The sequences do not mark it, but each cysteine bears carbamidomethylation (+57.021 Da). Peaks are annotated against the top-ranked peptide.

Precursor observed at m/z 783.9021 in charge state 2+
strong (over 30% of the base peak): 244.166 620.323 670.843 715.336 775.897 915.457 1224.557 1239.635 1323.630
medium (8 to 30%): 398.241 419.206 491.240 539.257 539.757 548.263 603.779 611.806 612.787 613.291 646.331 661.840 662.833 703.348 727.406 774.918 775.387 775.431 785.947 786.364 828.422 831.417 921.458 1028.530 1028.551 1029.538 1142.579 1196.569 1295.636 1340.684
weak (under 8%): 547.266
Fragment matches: 244.166: y2; 419.206: b3; 539.257: b9-H2O^2; 539.757: b9-NH3^2; 547.266: b4; 548.263: b9^2; 603.779: b10-H2O^2; 612.787: b10^2; 646.331: b5; 703.348: b6; 775.387: prec-NH3^2; 831.417: b7; 921.458: y8; 1196.569: a10; 1224.557: b10; 1295.636: a11; 1323.630: b11
Suggested sequence: RFDQVGQYTEVPK (0.99)
Modifications: none | Monoisotopic mass: 1565.7838 Da | Error: +3.7 ppm | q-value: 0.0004

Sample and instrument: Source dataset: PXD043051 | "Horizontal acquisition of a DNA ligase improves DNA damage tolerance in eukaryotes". The sample was taken from Adineta vaga. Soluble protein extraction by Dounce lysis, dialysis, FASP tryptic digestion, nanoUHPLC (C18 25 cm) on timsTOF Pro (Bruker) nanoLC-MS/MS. Sample conditions: material: whole animal soluble protein extract. The proteins underwent trypsin digestion. What were the spectra measured on? timsTOF Pro.